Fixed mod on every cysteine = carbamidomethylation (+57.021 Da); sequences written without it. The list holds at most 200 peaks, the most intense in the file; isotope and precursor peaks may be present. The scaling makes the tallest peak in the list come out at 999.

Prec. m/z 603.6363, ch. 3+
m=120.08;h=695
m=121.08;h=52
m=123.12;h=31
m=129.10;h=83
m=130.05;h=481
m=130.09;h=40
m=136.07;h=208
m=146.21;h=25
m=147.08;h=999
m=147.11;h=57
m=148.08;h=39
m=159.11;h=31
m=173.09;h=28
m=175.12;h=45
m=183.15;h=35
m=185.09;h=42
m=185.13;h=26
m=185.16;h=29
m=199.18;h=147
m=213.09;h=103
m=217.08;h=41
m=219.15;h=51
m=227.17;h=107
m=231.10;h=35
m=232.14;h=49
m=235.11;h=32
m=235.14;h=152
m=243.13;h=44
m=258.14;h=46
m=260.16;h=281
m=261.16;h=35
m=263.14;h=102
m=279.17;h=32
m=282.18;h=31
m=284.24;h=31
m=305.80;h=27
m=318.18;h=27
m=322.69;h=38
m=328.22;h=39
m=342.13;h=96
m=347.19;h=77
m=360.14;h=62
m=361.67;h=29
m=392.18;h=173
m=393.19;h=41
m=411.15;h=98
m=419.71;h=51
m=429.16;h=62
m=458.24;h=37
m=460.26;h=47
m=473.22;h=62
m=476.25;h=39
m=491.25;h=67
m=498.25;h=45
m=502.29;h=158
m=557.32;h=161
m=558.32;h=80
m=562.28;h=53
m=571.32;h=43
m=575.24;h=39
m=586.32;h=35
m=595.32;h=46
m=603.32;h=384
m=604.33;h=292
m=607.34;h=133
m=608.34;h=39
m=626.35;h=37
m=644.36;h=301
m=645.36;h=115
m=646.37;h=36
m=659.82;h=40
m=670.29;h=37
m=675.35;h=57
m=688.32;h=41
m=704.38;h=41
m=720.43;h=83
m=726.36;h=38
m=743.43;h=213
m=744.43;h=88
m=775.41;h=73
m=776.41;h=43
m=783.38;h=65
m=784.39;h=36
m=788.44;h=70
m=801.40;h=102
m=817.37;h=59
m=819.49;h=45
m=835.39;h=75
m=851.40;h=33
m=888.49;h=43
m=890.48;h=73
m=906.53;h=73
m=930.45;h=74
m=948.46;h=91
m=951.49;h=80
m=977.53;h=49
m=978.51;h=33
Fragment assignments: y1 147.11 | y3 347.19 | y5 557.32 | y5²⁺ 279.17 | y6 644.36 | y6²⁺ 322.69 | y7 743.43 | y8 890.48 | y9 977.53 | y12²⁺ 659.82 | b2 263.14 | b3 392.18 | b4 491.25 | y1-H2O 129.10 | y1-NH3 130.09 | y2-H2O 258.14 | y6-H2O 626.35 | a2 235.14 | internal PIA 282.18 | internal PDE 342.13 | internal PDES 429.16 | imm. F 120.08 | imm. Y 136.07 | imm. F+i 121.08 | b3+i 393.19 | y6+i 645.36 | y6+2i 646.37 | y7+i 744.43
Proposed sequence: VYEVPDESFVSPIAEK (confidence 99%)
Mods: none | Chemical formula: C83H125N17O28 | Mass error: -0.5 ppm | Matched intensity: 35% | Bond coverage: 10 of 15 | Species: Caenorhabditis elegans | Precursor neutral mass: 1807.887 Da

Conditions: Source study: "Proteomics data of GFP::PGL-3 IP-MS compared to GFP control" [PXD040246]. Sample: Caenorhabditis elegans. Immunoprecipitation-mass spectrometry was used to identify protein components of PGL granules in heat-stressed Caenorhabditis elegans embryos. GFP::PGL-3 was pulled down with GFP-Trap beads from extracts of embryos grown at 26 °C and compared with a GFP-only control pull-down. Sample conditions: material: embryos; treatment: heat stress (26 °C); extract: GFP-Trap immunoprecipitation. The peptides result from digestion with trypsin. For these measurements the instrument was Orbitrap Exploris 480 and fragmentation was done by HCD.